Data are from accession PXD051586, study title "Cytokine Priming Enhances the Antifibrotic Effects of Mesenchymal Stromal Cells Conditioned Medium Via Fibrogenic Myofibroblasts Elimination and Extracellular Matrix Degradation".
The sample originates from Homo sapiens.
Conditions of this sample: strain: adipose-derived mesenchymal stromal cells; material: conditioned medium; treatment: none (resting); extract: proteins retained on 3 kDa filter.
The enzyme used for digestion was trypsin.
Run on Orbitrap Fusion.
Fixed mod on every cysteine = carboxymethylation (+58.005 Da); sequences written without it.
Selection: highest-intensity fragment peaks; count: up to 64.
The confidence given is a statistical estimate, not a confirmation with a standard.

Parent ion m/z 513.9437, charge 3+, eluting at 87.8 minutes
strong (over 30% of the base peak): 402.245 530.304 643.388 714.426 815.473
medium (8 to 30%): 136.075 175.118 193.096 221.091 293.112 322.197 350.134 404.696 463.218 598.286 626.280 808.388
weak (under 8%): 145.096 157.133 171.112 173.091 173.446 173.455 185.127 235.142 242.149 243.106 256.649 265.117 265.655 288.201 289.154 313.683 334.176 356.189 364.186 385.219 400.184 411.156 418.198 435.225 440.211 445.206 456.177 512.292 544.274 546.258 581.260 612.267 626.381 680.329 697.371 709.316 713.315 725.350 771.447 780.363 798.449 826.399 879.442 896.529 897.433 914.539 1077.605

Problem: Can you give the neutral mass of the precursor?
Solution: A neutral mass of 1538.809 Da follows from (m/z − 1.00728) × 3.

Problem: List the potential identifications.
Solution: LGYEYVTALQNLR 99%

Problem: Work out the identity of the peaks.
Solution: 136.075 (imm(Y)); 145.096 (int(TA-CO)); 157.133 (int(AL-CO)); 171.112 (b2); 173.091 (int(TA)); 175.118 (y1); 185.127 (int(AL)); 193.096 (int(GY-CO)); 221.091 (int(GY)); 242.149 (int(LQ)); 243.106 (int(QN)); 265.117 (int(YE-CO)); 265.655 (y4++); 288.201 (y2); 293.112 (int(YE)); 313.683 (y5-NH3++); 322.197 (y5++); 334.176 (b3); 350.134 (int(GYE)); 364.186 (int(YVT)); 385.219 (y3-NH3); 402.245 (y3); 435.225 (a4); 445.206 (b4-H2O); 456.177 (int(YEY)); 463.218 (b4); 512.292 (y4-H2O); 530.304 (y4); 598.286 (a5); 626.280 (b5); 643.388 (y5); 714.426 (y6); 725.350 (b6); 798.449 (y7-NH3); 808.388 (b7-H2O); 815.473 (y7); 826.399 (b7); 896.529 (y8-H2O); 897.433 (b8); 914.539 (y8); 1077.605 (y9)

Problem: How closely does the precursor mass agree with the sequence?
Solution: By calculation the m/z is 513.9437, which means an error of 0.0 ppm.

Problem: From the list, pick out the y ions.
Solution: y1, y2, y3, y4, y5, y6, y7, y8 and y9.

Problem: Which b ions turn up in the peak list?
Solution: b2, b3, b4, b5, b6, b7 and b8.

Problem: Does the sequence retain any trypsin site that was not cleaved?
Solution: None.